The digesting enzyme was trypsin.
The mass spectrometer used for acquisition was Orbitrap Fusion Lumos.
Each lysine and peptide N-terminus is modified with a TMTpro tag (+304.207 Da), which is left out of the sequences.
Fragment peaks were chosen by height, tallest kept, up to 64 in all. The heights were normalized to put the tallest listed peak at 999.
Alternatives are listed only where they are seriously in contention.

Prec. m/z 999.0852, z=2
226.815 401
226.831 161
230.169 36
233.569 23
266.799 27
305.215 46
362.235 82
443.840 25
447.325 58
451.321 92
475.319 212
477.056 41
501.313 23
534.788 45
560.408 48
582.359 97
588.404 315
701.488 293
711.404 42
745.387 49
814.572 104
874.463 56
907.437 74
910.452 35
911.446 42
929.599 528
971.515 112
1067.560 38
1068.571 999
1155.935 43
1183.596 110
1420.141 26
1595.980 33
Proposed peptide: GLILIDPPYEMK [very strong]
Error: -0.3 ppm | Intensity explained: 75% | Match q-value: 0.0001 | Precursor neutral mass: 1996.156 Da | Residues whose order the peaks leave open: none
Fragment assignments: cleaved tag at 305.215 | b1 at 362.235 | a2 at 447.325 | y1 at 451.321 | b2 at 475.319 | y6 2+ at 534.788 | a3 at 560.408 | y2 at 582.359 | b3 at 588.404 | b4 at 701.488 | y3 at 711.404 | b5 at 814.572 | y4 at 874.463 | b6 at 929.599 | y5 at 971.515 | y6 at 1068.571 | y7 at 1183.596